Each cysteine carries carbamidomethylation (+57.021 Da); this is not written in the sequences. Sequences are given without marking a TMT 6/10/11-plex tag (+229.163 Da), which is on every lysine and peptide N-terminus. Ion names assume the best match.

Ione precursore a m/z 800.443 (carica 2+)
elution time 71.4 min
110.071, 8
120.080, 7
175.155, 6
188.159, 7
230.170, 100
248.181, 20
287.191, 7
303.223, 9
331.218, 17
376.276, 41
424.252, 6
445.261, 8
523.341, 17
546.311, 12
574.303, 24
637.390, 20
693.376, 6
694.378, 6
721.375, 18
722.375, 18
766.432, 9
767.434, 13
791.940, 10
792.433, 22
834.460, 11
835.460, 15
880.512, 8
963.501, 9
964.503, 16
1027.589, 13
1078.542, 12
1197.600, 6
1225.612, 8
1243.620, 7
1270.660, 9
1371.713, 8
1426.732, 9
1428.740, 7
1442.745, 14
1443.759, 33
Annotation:
mz,ion
376.276,y1
523.341,y2
637.390,y3
766.432,y4
331.218,b1
445.261,b2
574.303,b3
721.375,b4
834.460,b5
963.501,b6
303.223,a1
546.311,a3
693.376,a4
791.940,p-NH3²⁺
120.080,Imm-F
230.170,cleaved tag
Candidate: TNEFLENFK
Est. probability: 99%
Chemical formula: C68[13C]8H116N14[15N]2O21; Share of listed intensity explained: 53%; Bonds covered: 8 of 8; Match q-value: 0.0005; From protein: Protein NipSnap homolog 3B (Nipsnap3b, Q9CQE1); Taxon: Mus musculus; Neutral mass: 1598.871 Da; Order not fixed by the main ion series: none

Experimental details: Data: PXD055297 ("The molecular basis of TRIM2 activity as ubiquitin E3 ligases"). The study's record names Homo sapiens and Mus musculus. Enzymatic digestion was performed using trypsin. How were the ions fragmented? By HCD.